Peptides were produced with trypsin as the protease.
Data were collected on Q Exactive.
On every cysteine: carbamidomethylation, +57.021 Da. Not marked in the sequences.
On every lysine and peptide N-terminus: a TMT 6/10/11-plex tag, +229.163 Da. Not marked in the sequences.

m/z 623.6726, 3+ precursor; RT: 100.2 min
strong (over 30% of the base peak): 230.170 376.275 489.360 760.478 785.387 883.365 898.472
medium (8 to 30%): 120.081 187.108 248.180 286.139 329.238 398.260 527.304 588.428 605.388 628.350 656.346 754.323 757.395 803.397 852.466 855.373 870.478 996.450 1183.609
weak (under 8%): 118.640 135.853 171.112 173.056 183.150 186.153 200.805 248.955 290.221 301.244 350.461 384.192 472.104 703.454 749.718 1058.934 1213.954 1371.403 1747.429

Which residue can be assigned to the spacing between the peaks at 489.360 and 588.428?
A gap of 99.068 fits valine (V), residue mass 99.068.

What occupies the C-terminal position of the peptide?
Lysine [K].

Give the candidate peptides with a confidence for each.
VS[Phospho]EEELLGDVLK, probability 0.99

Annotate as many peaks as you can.
- 376.275: y1
- 489.360: y2
- 588.428: y3
- 703.454: y4
- 760.478: y5
- 329.238: b1
- 754.323: b4
- 883.365: b5
- 996.450: b6
- 398.260: b2-H3PO4
- 527.304: b3-H3PO4
- 656.346: b4-H3PO4
- 785.387: b5-H3PO4
- 898.472: b6-H3PO4
- 1183.609: b9-H3PO4
- 301.244: a1
- 855.373: a5
- 171.112: int. LG
- 173.056: int. GD
- 286.139: int. LGD
- 230.170: cleaved tag